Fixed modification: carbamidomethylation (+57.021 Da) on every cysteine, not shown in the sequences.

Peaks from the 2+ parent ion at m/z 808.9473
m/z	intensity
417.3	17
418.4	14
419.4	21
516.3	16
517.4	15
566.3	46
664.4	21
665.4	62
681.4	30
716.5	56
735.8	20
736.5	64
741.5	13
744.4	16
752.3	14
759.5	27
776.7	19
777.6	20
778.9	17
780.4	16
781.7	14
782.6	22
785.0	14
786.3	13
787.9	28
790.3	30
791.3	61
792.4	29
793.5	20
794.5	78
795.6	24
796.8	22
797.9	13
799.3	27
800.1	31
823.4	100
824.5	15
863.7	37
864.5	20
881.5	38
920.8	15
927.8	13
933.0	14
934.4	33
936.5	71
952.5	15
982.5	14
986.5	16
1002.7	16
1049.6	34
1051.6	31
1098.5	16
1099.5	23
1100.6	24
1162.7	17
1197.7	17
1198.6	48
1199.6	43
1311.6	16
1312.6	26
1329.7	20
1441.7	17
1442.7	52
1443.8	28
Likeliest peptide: ANPTALLLSAVM(+15.99)MLR
How sure: 95%
Other candidates: none close
Theoretical neutral mass: 1615.8790 Da
Precursor error: +0.7 ppm
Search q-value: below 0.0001
Order not fixed by the main ion series: A1-N2, P3-A5
Labelled peaks: 823.4 y7, 794.5 b8, 936.5 y8, 736.5 y6, 665.4 y5, 716.5 y13++, 1442.7 b14, 1198.6 b12, 566.3 y4, 1199.6 b12 13C, 881.5 b9, 1049.6 y9, 1051.6 b11, 800.1 precursor-H2O++, 681.4 b7, 1443.8 b14 13C, 1312.6 b13-NH3, 795.6 b8 13C, 419.4 y3, 664.4 b7-NH3, 1329.7 b13, 1162.7 y10, 1311.6 b13-H2O, 824.5 y7 13C, 952.5 b10

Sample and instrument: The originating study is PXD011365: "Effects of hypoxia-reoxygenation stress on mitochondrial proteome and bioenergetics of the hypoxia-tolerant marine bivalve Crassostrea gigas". Sample species: Magallana gigas. Protein cleavage by trypsin. Expect fragment mass errors of up to 0.5 m/z.